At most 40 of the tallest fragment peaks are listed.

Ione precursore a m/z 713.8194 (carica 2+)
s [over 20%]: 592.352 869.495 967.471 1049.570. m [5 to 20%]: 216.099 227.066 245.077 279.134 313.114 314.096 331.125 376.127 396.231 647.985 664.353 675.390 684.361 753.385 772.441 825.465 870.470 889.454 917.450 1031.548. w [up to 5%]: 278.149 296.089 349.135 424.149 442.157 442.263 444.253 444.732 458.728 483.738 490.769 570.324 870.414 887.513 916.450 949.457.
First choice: EDSQPPT[Phospho]PVSQR[Label:13C(6)]
Confidence: 0.99
Mods: phosphorylation on T7 and a heavy SILAC label on R12
Intensity explained: 62%
Backbone bonds with an ion: 5 of 11
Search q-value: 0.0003
Source protein: Zinc finger protein ubi-d4 (DPF2, Q92785)
Location: 242-253
Organism: Homo sapiens
Neutral mass: 1425.624 Da
Residues whose order the peaks leave open: E1-D2, S3-Q4, P6-T7, P8-V9, S10-R12
Peak assignments: y8 (967.471), y5 (592.352), y8-98 (869.495), y7-98 (772.441), y6-98 (675.390), internal PPT[Phospho] (376.127), internal DSQ-18 (313.114), y3 (396.231), internal SQ (216.099), b2 (245.077), b2-18 (227.066), internal DSQ (331.125), b3-18 (314.096), b4-18 (442.157), y8-18 (949.457), y7 (870.414)

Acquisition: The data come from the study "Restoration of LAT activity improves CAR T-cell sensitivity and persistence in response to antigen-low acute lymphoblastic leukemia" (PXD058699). The analysed material came from Homo sapiens. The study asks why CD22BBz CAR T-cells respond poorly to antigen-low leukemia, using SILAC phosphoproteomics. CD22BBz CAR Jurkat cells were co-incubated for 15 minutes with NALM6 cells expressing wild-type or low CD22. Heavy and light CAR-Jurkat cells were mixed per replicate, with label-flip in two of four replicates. Protease: trypsin. The instrument used was Q Exactive HF-X. Peaks come from MaxQuant's processed lists, in which most multiply charged fragments are given as 1+.